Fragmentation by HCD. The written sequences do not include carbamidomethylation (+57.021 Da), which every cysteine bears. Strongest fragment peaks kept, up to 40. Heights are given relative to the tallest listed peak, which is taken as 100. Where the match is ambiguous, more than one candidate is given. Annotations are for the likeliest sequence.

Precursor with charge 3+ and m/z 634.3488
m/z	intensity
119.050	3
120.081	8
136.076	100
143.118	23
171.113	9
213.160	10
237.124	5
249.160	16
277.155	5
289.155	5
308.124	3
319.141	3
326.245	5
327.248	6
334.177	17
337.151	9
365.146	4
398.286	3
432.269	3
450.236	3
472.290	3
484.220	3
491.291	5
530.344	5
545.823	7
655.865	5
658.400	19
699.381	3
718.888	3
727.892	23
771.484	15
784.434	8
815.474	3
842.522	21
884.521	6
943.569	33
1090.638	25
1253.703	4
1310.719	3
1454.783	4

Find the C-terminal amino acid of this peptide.
Lysine, written K.

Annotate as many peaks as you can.
y4 = 530.344 | y5 = 658.400 | y6 = 771.484 | y7 = 842.522 | y8 = 943.569 | y8++ = 472.290 | y9 = 1090.638 | y9++ = 545.823 | y10 = 1253.703 | y11 = 1310.719 | y11++ = 655.865 | y12++ = 699.381 | y13 = 1454.783 | y13++ = 727.892 | y14++ = 784.434 | b2 = 171.113 | b3 = 334.177 | y3-H2O = 398.286 | y13-H2O++ = 718.888 | a2 = 143.118 | internal-LY-CO = 249.160 | internal-LY = 277.155 | internal-SGY = 308.124 | internal-GSGY = 365.146 | Imm-F = 120.081 | Imm-Y = 136.076

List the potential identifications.
1. GLYLGSGYFTAIQNLRK (prob. 99%)

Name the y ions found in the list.
y4, y5, y6, y7, y8, y9, y10, y11, y12, y13 and y14.

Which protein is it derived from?
Lactotransferrin (LTF, P02788), residues 336 to 352.

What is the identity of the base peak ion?
m/z 136.076 is due to Imm-Y, that is, the immonium ion of tyrosine.